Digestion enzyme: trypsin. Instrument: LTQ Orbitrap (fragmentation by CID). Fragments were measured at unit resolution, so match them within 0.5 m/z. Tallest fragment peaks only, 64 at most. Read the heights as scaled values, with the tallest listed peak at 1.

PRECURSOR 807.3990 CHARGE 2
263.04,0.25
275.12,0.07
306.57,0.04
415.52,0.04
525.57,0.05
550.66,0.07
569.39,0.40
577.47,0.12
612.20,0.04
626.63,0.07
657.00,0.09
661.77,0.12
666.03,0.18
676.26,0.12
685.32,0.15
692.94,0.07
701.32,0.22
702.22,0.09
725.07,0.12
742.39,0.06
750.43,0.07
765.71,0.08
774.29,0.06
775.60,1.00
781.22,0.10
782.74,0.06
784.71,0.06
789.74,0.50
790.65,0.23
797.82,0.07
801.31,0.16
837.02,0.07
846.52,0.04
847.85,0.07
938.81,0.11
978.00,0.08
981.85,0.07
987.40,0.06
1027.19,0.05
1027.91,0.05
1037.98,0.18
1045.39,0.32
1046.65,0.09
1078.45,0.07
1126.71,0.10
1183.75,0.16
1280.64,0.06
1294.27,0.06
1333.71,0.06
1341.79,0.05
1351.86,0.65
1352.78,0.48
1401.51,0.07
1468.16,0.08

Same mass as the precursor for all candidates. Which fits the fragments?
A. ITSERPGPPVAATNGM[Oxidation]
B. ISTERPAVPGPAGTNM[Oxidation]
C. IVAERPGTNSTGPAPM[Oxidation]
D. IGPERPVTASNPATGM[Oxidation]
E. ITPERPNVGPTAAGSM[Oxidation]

Selected: C, IVAERPGTNSTGPAPM[Oxidation]. b and y ions matched: 5 for A, 5 for B, 15 for C, 3 for D and 2 for E.

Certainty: high
Annotation:
  263.04 y2
  676.26 y7
  1045.39 y11
  666.03 y13^2
  701.32 y14^2
  569.39 b5
  938.81 b9
  1126.71 b11
  1183.75 b12
  1280.64 b13
  1351.86 b14
  725.07 b15^2
  657.00 y13-H2O^2
  1333.71 b14-H2O
  1352.78 b14 M+1